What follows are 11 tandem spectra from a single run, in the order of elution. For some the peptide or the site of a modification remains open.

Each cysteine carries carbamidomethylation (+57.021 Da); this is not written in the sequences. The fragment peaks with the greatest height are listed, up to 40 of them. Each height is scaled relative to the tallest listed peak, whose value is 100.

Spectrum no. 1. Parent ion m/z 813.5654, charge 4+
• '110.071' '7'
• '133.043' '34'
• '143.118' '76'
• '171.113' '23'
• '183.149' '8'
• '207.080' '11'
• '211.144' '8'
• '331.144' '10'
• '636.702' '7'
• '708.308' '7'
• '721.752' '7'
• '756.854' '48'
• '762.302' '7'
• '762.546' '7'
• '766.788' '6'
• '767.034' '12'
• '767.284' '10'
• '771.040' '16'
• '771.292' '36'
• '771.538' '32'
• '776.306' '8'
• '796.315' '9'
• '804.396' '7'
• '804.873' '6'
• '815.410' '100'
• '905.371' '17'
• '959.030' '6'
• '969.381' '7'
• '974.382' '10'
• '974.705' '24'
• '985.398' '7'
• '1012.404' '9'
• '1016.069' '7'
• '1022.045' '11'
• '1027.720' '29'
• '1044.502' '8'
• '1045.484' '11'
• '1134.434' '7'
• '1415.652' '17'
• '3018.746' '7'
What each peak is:
207.080 y2
1012.404 y9
905.371 y16 2+
974.382 y24 3+
1027.720 y25 3+
771.040 y25 4+
171.113 b2
331.144 b3
985.398 b8
721.752 b11 2+
143.118 a2
110.071 imm H
133.043 imm C(cam)
771.292 y25 4+ M+1
771.538 y25 4+ M+2
First choice: AVCCEDHIHCCPAGFQCHTEKGTCEMG
Match probability: 60%
Not ruled out: n/a
Measured neutral mass: 3250.232 Da

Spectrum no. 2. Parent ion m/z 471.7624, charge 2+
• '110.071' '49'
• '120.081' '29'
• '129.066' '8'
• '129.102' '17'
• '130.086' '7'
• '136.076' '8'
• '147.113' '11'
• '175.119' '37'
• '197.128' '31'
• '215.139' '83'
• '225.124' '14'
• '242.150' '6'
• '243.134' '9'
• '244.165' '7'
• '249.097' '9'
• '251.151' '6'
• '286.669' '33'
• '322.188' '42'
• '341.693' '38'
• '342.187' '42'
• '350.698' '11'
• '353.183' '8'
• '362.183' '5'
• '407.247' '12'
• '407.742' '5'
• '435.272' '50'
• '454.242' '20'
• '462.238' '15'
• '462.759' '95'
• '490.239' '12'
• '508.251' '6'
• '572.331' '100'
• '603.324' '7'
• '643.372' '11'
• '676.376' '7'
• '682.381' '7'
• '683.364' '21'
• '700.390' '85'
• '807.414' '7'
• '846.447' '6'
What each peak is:
175.119 y1
322.188 y2
435.272 y3
572.331 y4
286.669 y4 2+
700.390 y5
350.698 y5 2+
243.134 b2
508.251 b4
683.364 y5-NH3
342.187 y5-NH3 2+
225.124 b2-H2O
353.183 b3-H2O
490.239 b4-H2O
603.324 b5-H2O
215.139 a2
462.759 parent-H2O 2+
242.150 int(LQ)
251.151 int(HI)
110.071 imm H
120.081 imm F
First choice: Q[Deamidated]LQHIFR
Match probability: 99%
Not ruled out: n/a
Theoretical neutral mass: 941.5083 Da | Error: +2.1 ppm | Measured neutral mass: 941.510 Da

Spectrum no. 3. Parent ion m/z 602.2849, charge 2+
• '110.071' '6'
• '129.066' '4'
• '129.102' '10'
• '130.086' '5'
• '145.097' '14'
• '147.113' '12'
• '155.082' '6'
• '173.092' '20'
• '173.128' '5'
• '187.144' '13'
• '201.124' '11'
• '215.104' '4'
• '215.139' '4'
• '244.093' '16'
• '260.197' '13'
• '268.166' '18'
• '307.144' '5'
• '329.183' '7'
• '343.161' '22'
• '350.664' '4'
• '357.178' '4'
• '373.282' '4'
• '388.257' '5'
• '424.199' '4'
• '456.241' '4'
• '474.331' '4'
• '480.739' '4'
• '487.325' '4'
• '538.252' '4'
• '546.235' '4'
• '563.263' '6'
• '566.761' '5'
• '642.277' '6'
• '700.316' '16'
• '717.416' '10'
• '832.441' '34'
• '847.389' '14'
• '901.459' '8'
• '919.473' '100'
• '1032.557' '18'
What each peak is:
147.113 y1
307.144 y2
563.263 y4
700.316 y5
350.664 y5 2+
847.389 y6
424.199 y6 2+
480.739 y7 2+
538.252 y8 2+
566.761 y9 2+
129.066 b2
244.093 b3
357.178 b4
129.102 y1-H2O
130.086 y1-NH3
546.235 y4-NH3
329.183 a4
110.071 imm H
First choice: AGDIFHQQCK
Match probability: 99%
Not ruled out: n/a
Theoretical neutral mass: 1202.5502 Da | Error: +4.2 ppm | Measured neutral mass: 1202.555 Da | Peptide ends: one end was not made by the enzyme

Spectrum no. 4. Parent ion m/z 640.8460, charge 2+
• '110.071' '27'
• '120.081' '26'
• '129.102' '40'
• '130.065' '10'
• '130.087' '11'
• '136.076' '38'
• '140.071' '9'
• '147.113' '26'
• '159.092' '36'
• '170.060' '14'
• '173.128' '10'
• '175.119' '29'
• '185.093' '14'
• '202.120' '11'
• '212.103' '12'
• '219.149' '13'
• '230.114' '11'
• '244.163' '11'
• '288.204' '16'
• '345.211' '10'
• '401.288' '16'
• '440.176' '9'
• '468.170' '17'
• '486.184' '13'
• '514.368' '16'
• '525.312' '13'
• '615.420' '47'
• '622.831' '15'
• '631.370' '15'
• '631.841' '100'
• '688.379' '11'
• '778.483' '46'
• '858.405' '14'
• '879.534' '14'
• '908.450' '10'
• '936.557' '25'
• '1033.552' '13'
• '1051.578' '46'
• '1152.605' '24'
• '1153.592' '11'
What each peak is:
175.119 y1
288.204 y2
401.288 y3
514.368 y4
615.420 y5
778.483 y6
879.534 y7
936.557 y8
1051.578 y9
230.114 b2
1033.552 y9-H2O
212.103 b2-H2O
486.184 b5-NH3
202.120 a2
631.841 parent-H2O 2+
136.076 imm Y
First choice: QTDGTYTLIIR
Match probability: 99%
Not ruled out: n/a
Theoretical neutral mass: 1279.6772 Da | Error: +0.2 ppm | Measured neutral mass: 1279.677 Da | Peptide ends: one end was not made by the enzyme

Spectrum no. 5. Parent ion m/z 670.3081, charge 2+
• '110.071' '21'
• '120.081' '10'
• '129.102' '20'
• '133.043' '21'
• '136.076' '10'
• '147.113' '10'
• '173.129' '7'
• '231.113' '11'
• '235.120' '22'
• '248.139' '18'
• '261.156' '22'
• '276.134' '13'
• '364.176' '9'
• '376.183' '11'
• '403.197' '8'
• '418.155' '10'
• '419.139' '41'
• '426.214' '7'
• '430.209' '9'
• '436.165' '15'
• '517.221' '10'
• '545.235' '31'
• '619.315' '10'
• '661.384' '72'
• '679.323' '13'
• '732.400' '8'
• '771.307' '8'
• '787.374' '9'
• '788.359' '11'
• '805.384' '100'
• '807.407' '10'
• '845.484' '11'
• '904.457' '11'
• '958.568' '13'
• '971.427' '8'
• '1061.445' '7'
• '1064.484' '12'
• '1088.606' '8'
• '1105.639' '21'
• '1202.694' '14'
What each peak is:
147.113 y1
261.156 y2
376.183 y3
805.384 y7
403.197 y7 2+
904.457 y8
1064.484 y9
276.134 b2
436.165 b3
129.102 y1-H2O
788.359 y7-NH3
418.155 b3-H2O
419.139 b3-NH3
517.221 b4-H2O
1061.445 b9-H2O
248.139 a2
430.209 int(PGFQ)
545.235 int(PGFQN[Deamidated])
120.081 imm F
133.043 imm C(cam)
First choice: QFCVPGFQN[Deamidated]NK
Match probability: 98%
Not ruled out: n/a
Theoretical neutral mass: 1338.6027 Da | Error: -0.8 ppm | Measured neutral mass: 1338.602 Da

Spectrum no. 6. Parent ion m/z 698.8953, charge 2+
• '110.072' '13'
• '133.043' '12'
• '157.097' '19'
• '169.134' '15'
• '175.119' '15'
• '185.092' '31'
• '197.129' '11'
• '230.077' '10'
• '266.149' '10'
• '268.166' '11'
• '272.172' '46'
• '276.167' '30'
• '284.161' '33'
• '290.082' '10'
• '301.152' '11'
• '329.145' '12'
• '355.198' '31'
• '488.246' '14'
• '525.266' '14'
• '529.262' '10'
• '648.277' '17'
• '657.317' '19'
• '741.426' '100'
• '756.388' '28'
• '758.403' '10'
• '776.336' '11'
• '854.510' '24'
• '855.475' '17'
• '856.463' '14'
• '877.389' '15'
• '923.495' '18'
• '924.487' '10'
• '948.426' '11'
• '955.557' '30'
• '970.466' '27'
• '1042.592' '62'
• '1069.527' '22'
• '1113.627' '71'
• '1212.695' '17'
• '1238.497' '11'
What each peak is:
175.119 y1
741.426 y6
854.510 y7
955.557 y8
1042.592 y9
1113.627 y10
1212.695 y11
185.092 b2
284.161 b3
355.198 b4
266.149 b3-H2O
525.266 b6-H2O
157.097 a2
169.134 int(PV-CO)
197.129 int(PV)
268.166 int(PVA)
First choice: SPVASTLPELVQR
Match probability: 99%
Not ruled out: n/a
Theoretical neutral mass: 1395.7722 Da | Error: +2.8 ppm | Measured neutral mass: 1395.776 Da | Peptide ends: one end was not made by the enzyme

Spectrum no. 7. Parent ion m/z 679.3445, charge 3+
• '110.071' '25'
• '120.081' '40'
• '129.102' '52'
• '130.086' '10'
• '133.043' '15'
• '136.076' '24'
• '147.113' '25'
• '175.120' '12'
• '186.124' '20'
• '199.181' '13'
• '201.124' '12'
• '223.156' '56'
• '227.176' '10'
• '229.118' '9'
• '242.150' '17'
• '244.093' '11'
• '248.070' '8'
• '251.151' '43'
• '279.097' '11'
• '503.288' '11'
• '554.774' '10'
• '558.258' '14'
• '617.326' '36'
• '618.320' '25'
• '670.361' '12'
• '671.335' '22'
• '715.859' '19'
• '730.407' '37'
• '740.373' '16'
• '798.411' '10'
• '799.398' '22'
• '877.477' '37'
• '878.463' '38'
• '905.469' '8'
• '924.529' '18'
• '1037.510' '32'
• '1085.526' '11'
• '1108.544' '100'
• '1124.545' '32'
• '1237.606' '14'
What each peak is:
147.113 y1
503.288 y4
617.326 y5
730.407 y6
877.477 y7
1037.510 y8
1124.545 y9
1237.606 y10
186.124 b2
558.258 b5
671.335 b6
799.398 b7
129.102 y1-H2O
130.086 y1-NH3
120.081 imm F
133.043 imm C(cam)
First choice: GKEN[Deamidated]QLQLSCFINQEVK
Match probability: 90%
Not ruled out: GKENQ[Deamidated]LQLSCFINQEVK (prob. 5%)
The fragments leave the site open.
Theoretical neutral mass: 2035.0044 Da | Error: +3.5 ppm | Measured neutral mass: 2035.012 Da

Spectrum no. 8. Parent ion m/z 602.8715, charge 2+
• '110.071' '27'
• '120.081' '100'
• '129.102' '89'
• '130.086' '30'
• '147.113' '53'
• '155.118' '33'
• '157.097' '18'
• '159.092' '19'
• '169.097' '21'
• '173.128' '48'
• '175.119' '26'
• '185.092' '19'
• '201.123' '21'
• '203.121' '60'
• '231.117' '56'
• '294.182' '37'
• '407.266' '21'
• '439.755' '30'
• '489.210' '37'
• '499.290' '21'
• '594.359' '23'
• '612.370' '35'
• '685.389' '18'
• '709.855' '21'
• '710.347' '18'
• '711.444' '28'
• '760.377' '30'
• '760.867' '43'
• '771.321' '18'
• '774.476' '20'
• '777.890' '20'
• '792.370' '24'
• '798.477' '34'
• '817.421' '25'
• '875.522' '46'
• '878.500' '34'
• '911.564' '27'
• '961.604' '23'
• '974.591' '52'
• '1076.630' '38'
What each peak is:
147.113 y1
294.182 y2
407.266 y3
961.604 y8
1076.630 y9
685.389 b6
798.477 b7
911.564 b8
129.102 y1-H2O
130.086 y1-NH3
594.359 parent-NH3 2+
120.081 imm F
First choice: KDTNLLILFK
Match probability: 99%
Not ruled out: n/a
Theoretical neutral mass: 1203.7227 Da | Error: +4.8 ppm | Measured neutral mass: 1203.728 Da | Peptide ends: one end was not made by the enzyme

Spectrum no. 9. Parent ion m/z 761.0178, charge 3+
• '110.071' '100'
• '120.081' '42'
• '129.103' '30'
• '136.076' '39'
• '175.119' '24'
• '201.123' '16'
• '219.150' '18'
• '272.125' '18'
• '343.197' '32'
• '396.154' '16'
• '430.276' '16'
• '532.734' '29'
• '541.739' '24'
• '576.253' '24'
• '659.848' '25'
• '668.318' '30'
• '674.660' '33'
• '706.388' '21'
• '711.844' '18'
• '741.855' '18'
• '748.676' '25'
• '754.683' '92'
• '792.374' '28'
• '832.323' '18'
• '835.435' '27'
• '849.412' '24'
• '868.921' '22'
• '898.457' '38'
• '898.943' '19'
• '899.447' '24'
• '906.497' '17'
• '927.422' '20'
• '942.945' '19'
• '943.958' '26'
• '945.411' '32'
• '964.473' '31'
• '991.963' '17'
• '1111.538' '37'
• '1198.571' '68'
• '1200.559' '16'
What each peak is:
175.119 y1
430.276 y4
706.388 y6
835.435 y7
964.473 y8
1111.538 y9
1198.571 y10
668.318 y11 2+
942.945 y15 2+
674.660 y16 3+
396.154 b3
832.323 b6
945.411 b7
541.739 b8 2+
532.734 b8-H2O 2+
576.253 b9-H2O 2+
754.683 parent-H2O 3+
110.071 imm H
120.081 imm F
136.076 imm Y
First choice: EEHCYLLHSFEEFEALAR isolated at M+1
Match probability: 99%
Not ruled out: n/a
Theoretical neutral mass: 2279.0317 Da | Measured neutral mass: 2280.032 Da (M+1 peak)

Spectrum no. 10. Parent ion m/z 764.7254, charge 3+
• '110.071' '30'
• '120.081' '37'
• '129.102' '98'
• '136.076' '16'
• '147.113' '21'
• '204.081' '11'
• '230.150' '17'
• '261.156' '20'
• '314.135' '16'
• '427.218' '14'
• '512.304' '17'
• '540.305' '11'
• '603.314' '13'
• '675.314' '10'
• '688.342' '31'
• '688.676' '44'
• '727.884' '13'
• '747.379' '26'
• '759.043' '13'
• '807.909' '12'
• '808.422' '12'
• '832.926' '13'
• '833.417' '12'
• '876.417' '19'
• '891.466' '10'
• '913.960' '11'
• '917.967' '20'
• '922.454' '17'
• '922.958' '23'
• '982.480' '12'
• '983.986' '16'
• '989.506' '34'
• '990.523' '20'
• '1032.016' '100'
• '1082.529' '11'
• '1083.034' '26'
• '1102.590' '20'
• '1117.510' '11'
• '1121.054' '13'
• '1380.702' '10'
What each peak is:
147.113 y1
261.156 y2
603.314 y5
1117.510 y9
917.967 y16 2+
1032.016 y18 2+
688.342 y18 3+
1082.529 y19 2+
230.150 b2
129.102 y1-H2O
759.043 parent-NH3 3+
688.676 y18 3+ M+1
1083.034 y19 2+ M+1
First choice: KTPMGIILDALEQQEDNINK + a sodium ion in place of a proton (+21.982 Da) (site open)
Match probability: 40%
Not ruled out: n/a
Measured neutral mass: 2291.154 Da

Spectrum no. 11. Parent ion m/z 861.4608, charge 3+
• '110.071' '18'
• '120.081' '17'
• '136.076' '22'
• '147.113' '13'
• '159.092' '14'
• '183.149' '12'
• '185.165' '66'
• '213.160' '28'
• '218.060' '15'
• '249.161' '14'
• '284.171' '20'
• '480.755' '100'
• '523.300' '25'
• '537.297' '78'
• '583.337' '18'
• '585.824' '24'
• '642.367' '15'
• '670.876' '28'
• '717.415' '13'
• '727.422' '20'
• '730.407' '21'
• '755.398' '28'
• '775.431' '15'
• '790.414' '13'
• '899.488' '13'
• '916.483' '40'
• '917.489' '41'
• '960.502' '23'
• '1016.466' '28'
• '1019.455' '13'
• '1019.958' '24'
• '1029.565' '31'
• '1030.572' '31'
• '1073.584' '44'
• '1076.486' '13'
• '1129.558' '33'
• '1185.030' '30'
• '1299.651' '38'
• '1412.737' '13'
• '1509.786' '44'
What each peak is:
147.113 y1
1016.466 y8
1299.651 y11
1412.737 y12
1509.786 y13
755.398 y13 2+
717.415 b7
960.502 b9
480.755 b9 2+
1073.584 b10
537.297 b10 2+
585.824 b11 2+
642.367 b12 2+
670.876 b13 2+
727.422 b14 2+
110.071 imm H
120.081 imm F
136.076 imm Y
First choice: IRPGGVHQDLPLGLLDDIYEFSK
Match probability: 90%
Not ruled out: n/a
Theoretical neutral mass: 2581.3540 Da | Error: +2.5 ppm | Measured neutral mass: 2581.361 Da | Peptide ends: one end was not made by the enzyme

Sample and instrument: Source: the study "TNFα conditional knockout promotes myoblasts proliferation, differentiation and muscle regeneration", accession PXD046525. The sample is from Mus musculus. The study asks how loss of TNFα in muscle affects myoblast differentiation and which proteins in the TNFα pathway change. Primary myoblasts from floxed control and TNFα conditional knockout mice were differentiated for 2 days, and their nuclear and cytoplasmic proteins were profiled separately. Conditions of this sample: material: primary myoblasts; genotype: floxed control (Tnf flox); time: 2 days differentiation; extract: cytoplasmic protein fraction. Peptides were produced with trypsin as the protease. Fragmentation by HCD; spectra measured on Orbitrap Exploris 480.